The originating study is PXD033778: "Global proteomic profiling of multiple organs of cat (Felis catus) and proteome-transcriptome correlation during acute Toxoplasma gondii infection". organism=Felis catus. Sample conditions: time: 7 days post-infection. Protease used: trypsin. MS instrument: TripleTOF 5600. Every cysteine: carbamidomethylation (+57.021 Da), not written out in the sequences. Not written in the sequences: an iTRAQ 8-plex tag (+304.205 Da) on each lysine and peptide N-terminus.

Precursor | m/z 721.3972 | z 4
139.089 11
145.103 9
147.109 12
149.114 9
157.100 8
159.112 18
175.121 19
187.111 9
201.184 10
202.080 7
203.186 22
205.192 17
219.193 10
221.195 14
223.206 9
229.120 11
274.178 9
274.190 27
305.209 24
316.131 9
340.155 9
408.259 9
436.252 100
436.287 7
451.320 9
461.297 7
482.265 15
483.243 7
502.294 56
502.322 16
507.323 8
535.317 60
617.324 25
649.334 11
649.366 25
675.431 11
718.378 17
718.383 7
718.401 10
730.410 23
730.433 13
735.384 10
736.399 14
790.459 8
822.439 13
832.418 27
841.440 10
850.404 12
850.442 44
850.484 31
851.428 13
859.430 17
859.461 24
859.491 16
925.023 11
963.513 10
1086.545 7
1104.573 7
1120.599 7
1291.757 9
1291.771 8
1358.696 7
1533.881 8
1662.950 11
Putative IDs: {"MVNSNLASVEELKEIDVEVR": 0.99}
Formula: C110[13C]14H212N32[15N]2O41S
Cleavages seen: 16 of 19
Species: Felis catus
Neutral mass: 2881.560 Da
Residues the ladder does not order: S8-V9, E11-L12, V17-E18
Ion assignments:
  175.121 y1
  229.120 VE internal
  274.190 y2
  408.259 a1
  436.252 b1
  502.294 y4
  507.323 a2
  535.317 b2
  617.324 y5
  649.366 b3
  675.431 ELK internal
  718.383 b4-H2O
  730.410 y6
  736.399 b4
  790.459 KEID internal
  832.418 b5-H2O
  841.440 y7-H2O
  850.442 b5
  859.461 y7
  925.023 y13++
  963.513 b6
  1104.573 b8-NH3
  1291.757 y8
  1533.881 y10
  1662.950 y11